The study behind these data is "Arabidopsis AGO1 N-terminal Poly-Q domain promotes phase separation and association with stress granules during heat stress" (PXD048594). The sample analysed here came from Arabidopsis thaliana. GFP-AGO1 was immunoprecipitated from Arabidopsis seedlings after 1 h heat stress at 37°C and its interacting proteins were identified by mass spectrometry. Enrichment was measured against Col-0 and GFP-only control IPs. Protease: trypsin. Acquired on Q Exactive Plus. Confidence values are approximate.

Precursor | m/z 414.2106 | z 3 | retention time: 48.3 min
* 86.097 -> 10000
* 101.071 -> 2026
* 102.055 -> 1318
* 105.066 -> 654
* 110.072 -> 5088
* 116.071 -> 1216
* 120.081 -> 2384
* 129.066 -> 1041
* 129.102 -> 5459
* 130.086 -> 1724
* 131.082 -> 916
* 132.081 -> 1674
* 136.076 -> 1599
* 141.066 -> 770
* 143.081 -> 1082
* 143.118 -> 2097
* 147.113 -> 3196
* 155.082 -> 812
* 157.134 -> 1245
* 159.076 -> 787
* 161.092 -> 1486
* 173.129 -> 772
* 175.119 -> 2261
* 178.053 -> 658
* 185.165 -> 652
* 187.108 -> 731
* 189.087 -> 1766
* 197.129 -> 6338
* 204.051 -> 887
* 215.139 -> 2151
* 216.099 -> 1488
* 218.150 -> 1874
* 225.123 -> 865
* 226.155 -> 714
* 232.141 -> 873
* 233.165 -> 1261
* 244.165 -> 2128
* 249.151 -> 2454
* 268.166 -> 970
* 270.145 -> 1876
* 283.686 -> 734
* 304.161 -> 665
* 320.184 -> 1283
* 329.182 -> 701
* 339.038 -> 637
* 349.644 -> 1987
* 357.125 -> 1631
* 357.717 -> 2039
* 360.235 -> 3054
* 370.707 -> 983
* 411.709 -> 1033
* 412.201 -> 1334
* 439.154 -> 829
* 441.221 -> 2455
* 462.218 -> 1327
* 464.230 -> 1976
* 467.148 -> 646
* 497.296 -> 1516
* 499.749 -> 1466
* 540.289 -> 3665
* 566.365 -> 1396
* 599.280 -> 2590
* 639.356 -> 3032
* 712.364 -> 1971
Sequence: ELASQIHDEAK (0.99)
Modified residues: none
Formula: C52H85N15O20
Precursor error: +0.4 ppm
Cleavages seen: 7 of 10
Observed mass: 1239.610 Da
Order not shown by the fragments: E1-L2, S4-Q5, D8-E9
Fragment assignments:
* 86.097 -> 10000 imm L/I
* 101.071 -> 2026 imm Q
* 102.055 -> 1318 a1
* 105.066 -> 654 unknown
* 110.072 -> 5088 imm H
* 116.071 -> 1216 unknown
* 120.081 -> 2384 unknown
* 129.066 -> 1041 unknown
* 129.102 -> 5459 y1-H2O
* 130.086 -> 1724 y1-NH3
* 131.082 -> 916 unknown
* 132.081 -> 1674 unknown
* 136.076 -> 1599 unknown
* 141.066 -> 770 unknown
* 143.081 -> 1082 unknown
* 143.118 -> 2097 unknown
* 147.113 -> 3196 y1
* 155.082 -> 812 unknown
* 157.134 -> 1245 unknown
* 159.076 -> 787 unknown
* 161.092 -> 1486 unknown
* 173.129 -> 772 unknown
* 175.119 -> 2261 unknown
* 178.053 -> 658 unknown
* 185.165 -> 652 unknown
* 187.108 -> 731 unknown
* 189.087 -> 1766 unknown
* 197.129 -> 6338 unknown
* 204.051 -> 887 unknown
* 215.139 -> 2151 a2
* 216.099 -> 1488 unknown
* 218.150 -> 1874 y2
* 225.123 -> 865 b2-H2O
* 226.155 -> 714 unknown
* 232.141 -> 873 unknown
* 233.165 -> 1261 unknown
* 244.165 -> 2128 unknown
* 249.151 -> 2454 unknown
* 268.166 -> 970 unknown
* 270.145 -> 1876 unknown
* 283.686 -> 734 unknown
* 304.161 -> 665 unknown
* 320.184 -> 1283 unknown
* 329.182 -> 701 y3-H2O
* 339.038 -> 637 unknown
* 349.644 -> 1987 unknown
* 357.125 -> 1631 unknown
* 357.717 -> 2039 unknown
* 360.235 -> 3054 unknown
* 370.707 -> 983 unknown
* 411.709 -> 1033 y7-H2O²⁺
* 412.201 -> 1334 y7-NH3²⁺
* 439.154 -> 829 unknown
* 441.221 -> 2455 unknown
* 462.218 -> 1327 y4
* 464.230 -> 1976 y8²⁺
* 467.148 -> 646 unknown
* 497.296 -> 1516 unknown
* 499.749 -> 1466 y9²⁺
* 540.289 -> 3665 unknown
* 566.365 -> 1396 unknown
* 599.280 -> 2590 y5
* 639.356 -> 3032 unknown
* 712.364 -> 1971 y6